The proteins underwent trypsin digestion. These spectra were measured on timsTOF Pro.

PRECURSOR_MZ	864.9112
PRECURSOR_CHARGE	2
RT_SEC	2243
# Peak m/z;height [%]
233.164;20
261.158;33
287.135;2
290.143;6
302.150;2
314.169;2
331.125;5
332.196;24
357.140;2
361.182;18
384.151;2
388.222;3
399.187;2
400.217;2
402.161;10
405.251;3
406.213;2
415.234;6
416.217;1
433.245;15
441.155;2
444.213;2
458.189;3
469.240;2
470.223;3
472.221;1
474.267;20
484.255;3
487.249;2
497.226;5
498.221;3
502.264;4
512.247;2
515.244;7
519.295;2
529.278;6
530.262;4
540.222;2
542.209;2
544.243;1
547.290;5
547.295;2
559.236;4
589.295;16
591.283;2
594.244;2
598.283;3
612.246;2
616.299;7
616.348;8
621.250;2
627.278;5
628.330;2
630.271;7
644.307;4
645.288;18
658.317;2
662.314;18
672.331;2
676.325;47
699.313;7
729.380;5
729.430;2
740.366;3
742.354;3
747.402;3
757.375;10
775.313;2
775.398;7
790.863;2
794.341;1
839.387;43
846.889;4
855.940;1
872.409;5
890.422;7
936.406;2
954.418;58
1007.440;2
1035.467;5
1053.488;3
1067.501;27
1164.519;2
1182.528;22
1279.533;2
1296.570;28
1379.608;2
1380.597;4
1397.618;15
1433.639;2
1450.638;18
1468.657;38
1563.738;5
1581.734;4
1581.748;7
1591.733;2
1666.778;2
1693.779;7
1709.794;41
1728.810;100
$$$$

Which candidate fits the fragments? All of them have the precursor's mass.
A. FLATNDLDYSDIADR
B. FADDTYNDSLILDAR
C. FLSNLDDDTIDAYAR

The answer is FLATNDLDYSDIADR, option A.

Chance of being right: 0.99
Peak annotations: 290.143 -> y2 | 361.182 -> y3 | 474.267 -> y4 | 589.295 -> y5 | 676.325 -> y6 | 839.387 -> y7 | 954.418 -> y8 | 1067.501 -> y9 | 1182.528 -> y10 | 1296.570 -> y11 | 1397.618 -> y12 | 699.313 -> y12^2 | 1468.657 -> y13 | 1581.734 -> y14 | 261.158 -> b2 | 332.196 -> b3 | 433.245 -> b4 | 547.290 -> b5 | 662.314 -> b6 | 775.398 -> b7 | 890.422 -> b8 | 1053.488 -> b9 | 658.317 -> y6-18 | 936.406 -> y8-18 | 1164.519 -> y10-18 | 1279.533 -> y11-17 | 1379.608 -> y12-18 | 1380.597 -> y12-17 | 1450.638 -> y13-18 | 1563.738 -> y14-18 | 415.234 -> b4-18 | 529.278 -> b5-18 | 530.262 -> b5-17 | 644.307 -> b6-18 | 645.288 -> b6-17 | 872.409 -> b8-18 | 233.164 -> a2 | 405.251 -> a4 | 519.295 -> a5 | 747.402 -> a7 | 1728.810 -> prec | 287.135 -> int. ATN | 331.125 -> int. TND | 400.217 -> int. LATN | 402.161 -> int. ATND | 458.189 -> int. NDLD